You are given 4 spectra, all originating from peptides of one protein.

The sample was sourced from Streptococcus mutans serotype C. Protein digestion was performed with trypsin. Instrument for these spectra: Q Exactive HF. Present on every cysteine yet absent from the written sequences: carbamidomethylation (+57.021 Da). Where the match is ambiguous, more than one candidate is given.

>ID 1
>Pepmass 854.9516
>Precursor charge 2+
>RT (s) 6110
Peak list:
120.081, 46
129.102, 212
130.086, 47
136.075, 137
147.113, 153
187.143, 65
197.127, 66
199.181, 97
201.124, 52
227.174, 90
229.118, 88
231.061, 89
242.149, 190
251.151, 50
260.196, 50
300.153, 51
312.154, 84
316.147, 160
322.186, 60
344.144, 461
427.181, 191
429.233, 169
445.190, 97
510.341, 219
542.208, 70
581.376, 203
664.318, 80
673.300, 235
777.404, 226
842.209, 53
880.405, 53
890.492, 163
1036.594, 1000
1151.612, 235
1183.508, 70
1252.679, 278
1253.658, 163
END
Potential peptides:
1. IN[+0.9840]DLTDPNMLAHLLK (95%)
Peak annotations:
  129.102 y1-H2O
  130.086 y1-NH3
  147.113 y1
  199.181 internal LL-CO
  201.124 a2
  227.174 internal LL
  229.118 b2
  231.061 internal N[+0.9840]D
  251.151 internal HL
  260.196 y2
  316.147 a3
  322.186 internal LAH
  344.144 b3
  445.190 internal N[+0.9840]DLT
  510.341 y4
  581.376 y5
  664.318 internal PNMLAH
  673.300 b6
  1036.594 y9
  1151.612 y10
  1252.679 y11

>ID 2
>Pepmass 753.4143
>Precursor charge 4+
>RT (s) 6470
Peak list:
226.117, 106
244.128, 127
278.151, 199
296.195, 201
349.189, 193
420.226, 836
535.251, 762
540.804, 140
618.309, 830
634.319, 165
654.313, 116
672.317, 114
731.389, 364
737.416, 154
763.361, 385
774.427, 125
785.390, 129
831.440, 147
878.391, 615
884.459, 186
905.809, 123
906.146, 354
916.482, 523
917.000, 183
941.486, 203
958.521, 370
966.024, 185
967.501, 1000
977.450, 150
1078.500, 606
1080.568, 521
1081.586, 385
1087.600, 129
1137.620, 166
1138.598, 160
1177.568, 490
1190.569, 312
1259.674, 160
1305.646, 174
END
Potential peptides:
1. VPVPTGSVTELVAVLDKKVTVDEVN[+0.9840]AAMK (99%)
Peak annotations:
  244.128 internal DK
  278.151 y2
  296.195 b3
  349.189 y3
  420.226 y4
  535.251 y5
  634.319 y6
  737.416 b8
  763.361 y7
  831.440 y15^2+
  878.391 y8
  905.809 y26^3+
  906.146 y26^3+ isotope
  916.482 y17^2+
  966.024 y18^2+
  967.501 b10
  977.450 y9
  1078.500 y10
  1137.620 y21^2+
  1177.568 y11
  1305.646 y12

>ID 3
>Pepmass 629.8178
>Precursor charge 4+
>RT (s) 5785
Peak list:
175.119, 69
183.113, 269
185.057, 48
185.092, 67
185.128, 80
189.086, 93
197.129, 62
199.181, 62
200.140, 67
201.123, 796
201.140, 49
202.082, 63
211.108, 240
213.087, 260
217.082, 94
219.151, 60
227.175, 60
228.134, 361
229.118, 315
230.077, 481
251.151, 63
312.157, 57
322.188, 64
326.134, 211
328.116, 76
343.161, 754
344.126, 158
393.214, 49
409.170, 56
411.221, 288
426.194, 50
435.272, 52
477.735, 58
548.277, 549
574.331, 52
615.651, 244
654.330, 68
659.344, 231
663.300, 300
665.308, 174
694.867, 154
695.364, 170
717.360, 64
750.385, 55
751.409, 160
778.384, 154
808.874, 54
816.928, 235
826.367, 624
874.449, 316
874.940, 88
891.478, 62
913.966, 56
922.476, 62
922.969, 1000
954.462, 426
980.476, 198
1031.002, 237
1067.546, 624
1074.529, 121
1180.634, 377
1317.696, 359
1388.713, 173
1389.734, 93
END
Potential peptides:
1. INDLTDPN[+0.9840]MLAHLLKYDSTQGR (98%)
Peak annotations:
  175.119 y1
  185.092 internal DP-CO
  185.128 internal LA
  189.086 internal ST
  199.181 internal LL-CO
  200.140 a2
  201.123 internal DL-CO
  202.082 internal ND-CO
  211.108 b2-NH3
  213.087 internal DP
  217.082 internal TD
  227.175 internal LL
  228.134 b2
  229.118 internal DL
  230.077 internal ND
  251.151 internal HL
  322.188 internal LAH
  326.134 b3-NH3
  343.161 b3
  344.126 internal PN[+0.9840]M
  435.272 internal LAHL
  477.735 y8^2+
  548.277 y5
  615.651 y16^3+
  659.344 y11^2+
  663.300 y6
  665.308 internal PN[+0.9840]MLAH
  694.867 y12^2+
  695.364 y12^2+ isotope
  751.409 y13^2+
  816.928 y14^2+
  826.367 y7
  874.449 y15^2+
  913.966 y16-H2O^2+
  922.969 y16^2+
  954.462 y8
  980.476 y17^2+
  1031.002 y18^2+
  1067.546 y9
  1180.634 y10
  1317.696 y11
  1388.713 y12

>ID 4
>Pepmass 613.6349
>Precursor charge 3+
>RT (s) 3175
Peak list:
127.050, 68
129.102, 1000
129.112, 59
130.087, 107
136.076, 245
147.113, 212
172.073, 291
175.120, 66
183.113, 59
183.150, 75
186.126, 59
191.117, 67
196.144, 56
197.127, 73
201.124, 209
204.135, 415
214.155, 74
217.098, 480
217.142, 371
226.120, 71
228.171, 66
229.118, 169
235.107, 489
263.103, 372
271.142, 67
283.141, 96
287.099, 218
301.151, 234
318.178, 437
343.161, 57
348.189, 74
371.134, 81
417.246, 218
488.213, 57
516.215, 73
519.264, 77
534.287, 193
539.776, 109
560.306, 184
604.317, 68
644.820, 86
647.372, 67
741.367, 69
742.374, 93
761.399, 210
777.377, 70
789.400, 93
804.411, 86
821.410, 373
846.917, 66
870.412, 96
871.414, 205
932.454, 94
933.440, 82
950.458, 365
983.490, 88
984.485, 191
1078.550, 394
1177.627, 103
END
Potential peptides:
1. FDGNVEVKEGGFE[+14.0157]VNGK (90%)
Peak annotations:
  129.102 y1-H2O
  130.087 y1-NH3
  147.113 y1
  172.073 internal GN
  186.126 y2-H2O
  201.124 internal VE-CO
  204.135 y2
  228.171 internal VK
  229.118 internal VE
  235.107 a2
  263.103 b2
  271.142 internal GNV
  287.099 internal DGN
  301.151 y3-NH3
  318.178 y3
  343.161 internal NVE
  417.246 y4
  516.215 b5-NH3
  539.776 y10^2+
  560.306 y5
  644.820 y12-H2O^2+
  821.410 y8
  932.454 y9-H2O
  933.440 y9-NH3
  950.458 y9
  1078.550 y10
  1177.627 y11

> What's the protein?
Glyceraldehyde-3-phosphate dehydrogenase (gapC, Q8DVV3).

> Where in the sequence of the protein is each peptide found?
INDLTDPNMLAHLLK (32-46), INDLTDPNMLAHLLKYDSTQGR (32-53), FDGNVEVKEGGFEVNGK (54-70), VPVPTGSVTELVAVLDKKVTVDEVNAAMK (237-265).

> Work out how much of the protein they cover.
20% coverage, from 68 of 337 residues.